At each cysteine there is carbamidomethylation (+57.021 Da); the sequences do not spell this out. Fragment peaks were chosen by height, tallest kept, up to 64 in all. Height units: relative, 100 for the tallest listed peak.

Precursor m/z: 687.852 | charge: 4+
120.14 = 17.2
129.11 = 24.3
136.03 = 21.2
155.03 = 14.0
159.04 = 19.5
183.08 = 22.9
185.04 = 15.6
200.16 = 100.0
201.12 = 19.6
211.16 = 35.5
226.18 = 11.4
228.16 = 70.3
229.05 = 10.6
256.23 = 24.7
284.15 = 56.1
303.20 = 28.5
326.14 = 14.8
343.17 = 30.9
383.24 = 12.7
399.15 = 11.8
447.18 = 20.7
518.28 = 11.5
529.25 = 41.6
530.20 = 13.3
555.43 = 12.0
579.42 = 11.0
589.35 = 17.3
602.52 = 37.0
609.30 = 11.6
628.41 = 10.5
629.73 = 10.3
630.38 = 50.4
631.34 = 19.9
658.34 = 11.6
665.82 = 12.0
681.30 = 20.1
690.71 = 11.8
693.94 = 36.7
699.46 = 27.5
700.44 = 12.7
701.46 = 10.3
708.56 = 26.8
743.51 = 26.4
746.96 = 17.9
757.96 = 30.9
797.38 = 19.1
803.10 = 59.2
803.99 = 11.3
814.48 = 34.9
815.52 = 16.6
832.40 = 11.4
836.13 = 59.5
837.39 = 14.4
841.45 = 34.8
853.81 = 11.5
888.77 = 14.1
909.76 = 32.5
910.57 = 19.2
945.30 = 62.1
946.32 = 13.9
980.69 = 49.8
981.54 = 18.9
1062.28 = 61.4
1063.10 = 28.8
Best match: NLDPWYAAFGVKPTDKMALTPQ(deam)QR (80%) or NLDPWYAAFGVKPTDKMALTPQQ(deam)R (20%)
Assigned peaks (top candidate): {"a2": 200.16, "b2": 228.16, "y17^2": 945.30, "y19^2": 1062.28, "y15^2": 836.13, "y21^3": 803.10, "y5": 630.38, "y18^2": 980.69, "y4": 529.25, "y12^2": 693.94, "b2-NH3": 211.16, "y7": 814.48, "y22^3": 841.45, "y16^2": 909.76, "b3": 343.17, "y13^2": 757.96, "y2": 303.20, "y6": 743.51, "Imm-Y": 136.03, "y5+i": 631.34, "Imm-W": 159.04, "Imm-F": 120.14, "y7+i": 815.52, "b3-NH3": 326.14, "y4+i": 530.20, "b5-NH3": 609.30, "a7": 832.40}

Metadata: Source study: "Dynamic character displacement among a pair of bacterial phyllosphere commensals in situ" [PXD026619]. Species listed for the study: Rhizobium sp. Leaf68 and Sphingomonas sp. Leaf257. Protein cleavage by trypsin. Spectra from Orbitrap Fusion, fragmentation method HCD. Fragments were measured at unit resolution, so match them within 0.5 m/z.